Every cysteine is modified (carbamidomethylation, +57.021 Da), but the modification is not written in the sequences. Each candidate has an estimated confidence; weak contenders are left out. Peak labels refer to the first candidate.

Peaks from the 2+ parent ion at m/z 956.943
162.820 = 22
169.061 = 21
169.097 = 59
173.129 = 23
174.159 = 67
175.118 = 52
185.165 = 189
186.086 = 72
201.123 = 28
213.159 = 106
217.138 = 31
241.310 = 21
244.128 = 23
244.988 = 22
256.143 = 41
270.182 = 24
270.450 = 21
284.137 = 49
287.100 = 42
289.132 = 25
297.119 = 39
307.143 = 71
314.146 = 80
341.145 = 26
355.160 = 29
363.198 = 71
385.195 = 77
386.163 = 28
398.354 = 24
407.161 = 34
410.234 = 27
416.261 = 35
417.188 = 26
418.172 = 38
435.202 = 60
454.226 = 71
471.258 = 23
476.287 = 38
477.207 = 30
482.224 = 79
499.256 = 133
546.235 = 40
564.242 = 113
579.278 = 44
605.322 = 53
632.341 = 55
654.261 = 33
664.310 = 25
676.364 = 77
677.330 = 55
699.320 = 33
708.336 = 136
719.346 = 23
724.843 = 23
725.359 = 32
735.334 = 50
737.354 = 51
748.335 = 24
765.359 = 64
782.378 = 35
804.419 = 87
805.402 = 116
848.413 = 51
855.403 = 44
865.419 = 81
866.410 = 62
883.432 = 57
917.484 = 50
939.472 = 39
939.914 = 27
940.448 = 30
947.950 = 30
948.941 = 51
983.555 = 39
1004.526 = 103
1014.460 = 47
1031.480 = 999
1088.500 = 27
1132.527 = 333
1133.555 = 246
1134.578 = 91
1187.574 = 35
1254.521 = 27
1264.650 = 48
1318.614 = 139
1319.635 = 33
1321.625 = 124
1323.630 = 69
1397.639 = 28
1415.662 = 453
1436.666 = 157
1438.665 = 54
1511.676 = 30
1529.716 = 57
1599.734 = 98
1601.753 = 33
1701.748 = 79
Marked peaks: 175.118 y1 +R, 363.198 y3 +ST, 476.287 y4 +L, 605.322 y5 +E, 676.364 y6 +A, 804.419 y7 +Q, 1004.526 y9 +SI, 1321.625 y12 +GME, 1436.666 y13 +D, 1599.734 y14 +Y, 186.086 b2 +GQ, 314.146 b3 +Q, 477.207 b4 +Y, 855.403 y15-H2O++, 169.061 b2-NH3, 297.119 b3-NH3
Possible identities:
* GQQYDGMESIQAELSTR [highly likely, 90%]
Modifications: none
Intensity explained: 16%
Bond coverage: 11 of 16
Protein match: eEF1A lysine and N-terminal methyltransferase (Mettl13, G3GZJ7)
Neutral mass: 1911.871 Da
Order taken from the database: G1-Q2, G6-E8, S9-I10, S15-T16
Another precursor seems to contribute: VIGDNPWTPEQLEQCK (2+, m/z 957.45): 213.159 b2, 270.182 b3, 307.143 y2, 435.202 y3, 564.242 y4, 677.330 y5, 782.378 b7, 883.432 b8, 1031.480 y8, 1132.527 y9, 1318.614 y10, 1415.662 y11, 1701.748 y14

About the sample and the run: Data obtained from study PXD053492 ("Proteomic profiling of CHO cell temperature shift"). Biological source: Cricetulus griseus. Sample details: strain: CHO-K1 (monoclonal antibody producing); material: cells; medium: SFM-II; treatment: 37 °C (no shift). The protease here was trypsin. Precursors were fragmented using HCD; instrument: Orbitrap Eclipse.